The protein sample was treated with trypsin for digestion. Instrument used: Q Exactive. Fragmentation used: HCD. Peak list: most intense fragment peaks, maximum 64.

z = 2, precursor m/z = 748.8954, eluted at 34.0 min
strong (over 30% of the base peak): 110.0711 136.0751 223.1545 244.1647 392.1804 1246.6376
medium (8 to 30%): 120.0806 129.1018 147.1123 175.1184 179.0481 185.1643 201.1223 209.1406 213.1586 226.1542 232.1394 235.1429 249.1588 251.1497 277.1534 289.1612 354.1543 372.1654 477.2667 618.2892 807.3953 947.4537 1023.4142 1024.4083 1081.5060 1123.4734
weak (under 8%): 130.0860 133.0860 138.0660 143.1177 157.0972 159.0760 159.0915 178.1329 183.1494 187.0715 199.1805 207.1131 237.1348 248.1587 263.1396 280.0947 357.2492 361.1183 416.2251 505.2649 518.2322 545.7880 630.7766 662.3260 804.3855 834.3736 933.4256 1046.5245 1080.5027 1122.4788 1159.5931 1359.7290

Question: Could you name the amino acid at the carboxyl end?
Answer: R (arginine).

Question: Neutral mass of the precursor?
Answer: 1495.776 Da. Working: subtract the proton mass 1.00728 from the m/z, then multiply by 2.

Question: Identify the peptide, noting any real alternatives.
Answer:
* HISLVLTDSQNNR (high, 99%)

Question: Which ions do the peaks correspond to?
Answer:
110.07 → immonium H
1246.64 → y_11+
223.15 → a_2+
251.15 → b_2+
289.16 → y_2+
175.12 → y_1+
618.29 → y_5+
947.45 → y_8+
1046.52 → y_9+
834.37 → y_7+
1359.73 → y_12+
1159.59 → y_10+